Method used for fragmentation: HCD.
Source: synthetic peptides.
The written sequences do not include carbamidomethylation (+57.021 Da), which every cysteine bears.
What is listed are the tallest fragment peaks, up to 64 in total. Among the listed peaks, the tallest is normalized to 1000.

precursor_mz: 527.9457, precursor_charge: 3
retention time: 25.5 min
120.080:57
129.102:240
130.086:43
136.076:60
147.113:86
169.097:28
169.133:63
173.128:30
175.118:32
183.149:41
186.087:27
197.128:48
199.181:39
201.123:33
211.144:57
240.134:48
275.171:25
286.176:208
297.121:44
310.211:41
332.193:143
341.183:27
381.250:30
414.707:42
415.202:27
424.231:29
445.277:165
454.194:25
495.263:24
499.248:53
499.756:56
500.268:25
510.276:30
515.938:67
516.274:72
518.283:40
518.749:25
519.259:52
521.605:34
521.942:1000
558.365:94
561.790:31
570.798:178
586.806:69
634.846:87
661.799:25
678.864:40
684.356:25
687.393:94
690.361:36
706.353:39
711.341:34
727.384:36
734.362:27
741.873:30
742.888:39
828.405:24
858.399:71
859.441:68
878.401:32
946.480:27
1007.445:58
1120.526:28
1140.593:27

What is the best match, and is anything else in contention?
1) QGQKPPSGDELLGGAK | 99%

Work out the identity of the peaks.
y1-H2O (129.102) | y1-NH3 (130.086) | y1 (147.113) | b2 (186.087) | y2-NH3 (201.123) | y3 (275.171) | b3-NH3 (297.121) | y4 (332.193) | b4-H2O (424.231) | y5 (445.277) | internal-PPSGD (454.194) | prec-H2O^3+ (521.942) | y6 (558.365) | y12-H2O^2+ (561.790) | y12^2+ (570.798) | y13^2+ (634.846) | y14-NH3^2+ (690.361) | b7-NH3 (706.353) | y15^2+ (727.384) | b9-NH3 (878.401) | y10 (946.480) | b10-NH3 (1007.445) | b11-NH3 (1120.526) | y12 (1140.593)

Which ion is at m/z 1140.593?
You are looking at y12 at m/z 1140.593, which corresponds to the last 12 residues (PPSGDELLGGAK), charge 1+.